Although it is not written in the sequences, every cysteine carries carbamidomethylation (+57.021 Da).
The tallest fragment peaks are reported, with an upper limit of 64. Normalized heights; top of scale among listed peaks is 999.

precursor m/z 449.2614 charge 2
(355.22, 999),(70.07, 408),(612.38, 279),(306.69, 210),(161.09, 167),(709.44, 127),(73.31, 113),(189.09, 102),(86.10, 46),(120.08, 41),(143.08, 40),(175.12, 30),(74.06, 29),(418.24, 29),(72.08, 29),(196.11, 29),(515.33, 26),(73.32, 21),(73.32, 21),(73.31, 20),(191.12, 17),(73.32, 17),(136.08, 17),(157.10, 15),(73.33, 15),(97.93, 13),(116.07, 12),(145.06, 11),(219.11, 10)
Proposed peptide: TSPPLNIR (99%)
Mods: none; Molecular formula: C39H68N12O12; Mass error: +0.3 ppm; Protein match: FAS1 domain-containing protein (NEMVEDRAFT_v1g170371, A7SGF7); Species: Nematostella vectensis; Observed mass: 896.508 Da
Matched peaks: y1 at 175.12; y4 at 515.33; y5 at 612.38; y5 2+ at 306.69; y6 at 709.44; y6 2+ at 355.22; b2 at 189.09; a1 at 74.06; a2 at 161.09; immonium P at 70.07; immonium L/I at 86.10

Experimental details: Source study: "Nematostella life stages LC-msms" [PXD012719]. Source species: Nematostella vectensis. Digestion was done with trypsin. The instrument in this experiment was Q Exactive; ions were fragmented by HCD.